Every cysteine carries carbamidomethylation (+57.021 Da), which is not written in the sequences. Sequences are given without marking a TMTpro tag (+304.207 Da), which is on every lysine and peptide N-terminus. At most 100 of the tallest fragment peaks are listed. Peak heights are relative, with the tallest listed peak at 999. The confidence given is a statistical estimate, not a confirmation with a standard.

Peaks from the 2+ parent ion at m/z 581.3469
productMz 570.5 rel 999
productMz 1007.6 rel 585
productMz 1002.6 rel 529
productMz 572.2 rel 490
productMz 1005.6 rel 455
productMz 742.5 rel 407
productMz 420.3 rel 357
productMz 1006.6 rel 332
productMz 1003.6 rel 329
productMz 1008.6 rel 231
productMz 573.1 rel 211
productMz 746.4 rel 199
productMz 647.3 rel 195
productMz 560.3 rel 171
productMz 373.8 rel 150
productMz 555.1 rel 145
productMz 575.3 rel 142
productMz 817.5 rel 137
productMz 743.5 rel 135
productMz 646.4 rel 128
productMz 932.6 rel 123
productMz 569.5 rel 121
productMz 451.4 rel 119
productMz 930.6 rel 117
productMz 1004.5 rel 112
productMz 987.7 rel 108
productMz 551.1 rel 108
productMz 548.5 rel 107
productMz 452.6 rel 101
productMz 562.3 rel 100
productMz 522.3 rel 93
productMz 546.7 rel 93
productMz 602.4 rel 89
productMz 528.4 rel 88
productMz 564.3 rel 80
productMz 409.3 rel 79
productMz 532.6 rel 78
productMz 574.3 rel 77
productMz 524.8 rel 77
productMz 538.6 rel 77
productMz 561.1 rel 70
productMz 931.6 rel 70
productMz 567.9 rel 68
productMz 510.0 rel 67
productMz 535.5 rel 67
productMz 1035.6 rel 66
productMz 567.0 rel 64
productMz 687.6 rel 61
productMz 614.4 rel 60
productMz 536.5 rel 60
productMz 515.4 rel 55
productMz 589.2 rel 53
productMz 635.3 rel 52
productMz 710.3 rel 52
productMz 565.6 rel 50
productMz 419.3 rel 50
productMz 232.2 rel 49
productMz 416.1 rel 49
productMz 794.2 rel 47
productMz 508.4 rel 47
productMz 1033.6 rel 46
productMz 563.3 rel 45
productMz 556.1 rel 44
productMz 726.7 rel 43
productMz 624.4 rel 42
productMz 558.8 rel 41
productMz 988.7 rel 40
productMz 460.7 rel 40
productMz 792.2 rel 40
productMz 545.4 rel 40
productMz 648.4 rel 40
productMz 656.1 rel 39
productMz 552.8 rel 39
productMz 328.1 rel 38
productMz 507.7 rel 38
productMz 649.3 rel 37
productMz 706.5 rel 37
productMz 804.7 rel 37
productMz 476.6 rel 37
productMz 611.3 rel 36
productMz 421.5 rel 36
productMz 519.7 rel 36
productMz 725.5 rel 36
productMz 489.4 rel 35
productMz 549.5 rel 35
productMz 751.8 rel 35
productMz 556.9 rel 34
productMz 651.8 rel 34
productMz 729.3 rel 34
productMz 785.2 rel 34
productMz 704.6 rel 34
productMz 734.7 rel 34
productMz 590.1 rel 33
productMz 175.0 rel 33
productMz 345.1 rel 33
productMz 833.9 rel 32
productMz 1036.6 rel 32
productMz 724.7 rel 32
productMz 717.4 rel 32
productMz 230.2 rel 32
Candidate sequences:
- DQVVALGR, 0.99
PTMs: only the fixed ones | Chemical formula: C44[13C]7H89N13[15N]2O15 | Precursor error: -3.9 ppm | Intensity explained: 24% | Bonds covered: 7 of 7 | Residues the ladder does not order: none
Matched peaks: y2+ 232.2 | b1+ 420.3 | y5+ 515.4 | b2+ 548.5 | b2+ iso1 549.5 | parent-H2O++ 572.2 | y6+ 614.4 | b3+ 647.3 | b3+ iso1 648.4 | y7-NH3+ 725.5 | y7+ 742.5 | y7+ iso1 743.5 | b4+ 746.4 | b5+ 817.5 | b6+ 930.6 | b6+ iso1 931.6 | b7+ 987.7 | b7+ iso1 988.7

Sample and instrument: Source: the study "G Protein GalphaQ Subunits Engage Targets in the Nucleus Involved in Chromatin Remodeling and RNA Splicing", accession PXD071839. The sample was taken from Homo sapiens. Sample details: strain: HEK293A; material: cells; extract: streptavidin pulldown of biotinylated proteins; multiplexed conditions: Galphaq(Q209L)-TurboID, Galphaq(wild type)-TurboID, TurboID-CaaX control. The digesting enzyme was trypsin. Spectra were recorded on Orbitrap Fusion using CID fragmentation. MS2 resolution: low (0.5 m/z tolerance).